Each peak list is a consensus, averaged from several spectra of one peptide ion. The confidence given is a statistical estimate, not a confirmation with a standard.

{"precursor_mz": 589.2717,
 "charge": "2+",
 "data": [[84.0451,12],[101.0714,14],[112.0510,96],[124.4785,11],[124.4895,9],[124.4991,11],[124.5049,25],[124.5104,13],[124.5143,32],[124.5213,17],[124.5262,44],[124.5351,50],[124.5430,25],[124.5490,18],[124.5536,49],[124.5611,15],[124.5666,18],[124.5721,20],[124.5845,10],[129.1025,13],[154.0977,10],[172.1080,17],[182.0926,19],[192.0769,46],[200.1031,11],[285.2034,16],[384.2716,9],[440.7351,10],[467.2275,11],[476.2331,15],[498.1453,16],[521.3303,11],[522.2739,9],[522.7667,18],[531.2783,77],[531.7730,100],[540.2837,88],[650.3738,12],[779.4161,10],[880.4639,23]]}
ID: QAT(ph)EEHVRK 90%
PTMs: phosphorylation on T3
Elemental formula: C45H77N16O19P
Theoretical neutral mass: 1176.5289 Da
Intensity explained: 28%
Cleavages seen: 1 of 8
What each peak is:
Imm-E-H2O 84.0451
a1 101.0714
y1-H2O 129.1025
a2 172.1080
b2-H2O 182.0926
b2 200.1031
y2-H2O 285.2034
y3-H2O 384.2716
y7-H3PO4^2 440.7351
b8-H3PO4^2 467.2275
y4-H2O 521.3303
EHVR internal 522.2739
prec-H3PO4^2 540.2837
y5-H2O 650.3738
y6-H2O 779.4161
y7-H3PO4 880.4639

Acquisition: Sample origin: Escherichia coli. Fragmentation used: HCD.